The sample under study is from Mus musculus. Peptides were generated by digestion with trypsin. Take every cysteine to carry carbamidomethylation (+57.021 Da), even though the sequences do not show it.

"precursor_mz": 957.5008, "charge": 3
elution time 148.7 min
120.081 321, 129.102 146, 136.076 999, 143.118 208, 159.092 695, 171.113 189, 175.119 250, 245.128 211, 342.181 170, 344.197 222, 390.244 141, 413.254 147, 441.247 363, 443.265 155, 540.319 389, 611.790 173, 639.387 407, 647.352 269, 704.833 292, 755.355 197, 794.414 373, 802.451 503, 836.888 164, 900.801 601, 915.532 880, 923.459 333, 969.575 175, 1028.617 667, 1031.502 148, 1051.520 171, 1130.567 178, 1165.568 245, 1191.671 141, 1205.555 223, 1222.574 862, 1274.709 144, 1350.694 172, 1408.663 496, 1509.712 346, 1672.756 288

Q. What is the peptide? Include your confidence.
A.
1. VAPPFVVVYLIYTWGNQEFEQSKR 99%

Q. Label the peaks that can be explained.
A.
- imm F, 120.081
- imm Y, 136.076
- a2, 143.118
- imm W, 159.092
- b2, 171.113
- y1, 175.119
- PF internal, 245.128
- PPF internal, 342.181
- PFV internal, 344.197
- y3, 390.244
- PPFV internal, 441.247
- PFVV internal, 443.265
- PPFVV internal, 540.319
- y10^2+, 611.790
- PPFVVV internal, 639.387
- y5, 647.352
- y11^2+, 704.833
- y12^2+, 755.355
- y6, 794.414
- y13^2+, 836.888
- y22^3+, 900.801
- y7, 923.459
- y16^2+, 1031.502
- y8, 1051.520
- y18^2+, 1130.567
- y9, 1165.568
- y10-17, 1205.555
- y10, 1222.574
- y22^2+, 1350.694
- y11, 1408.663
- y12, 1509.712
- y13, 1672.756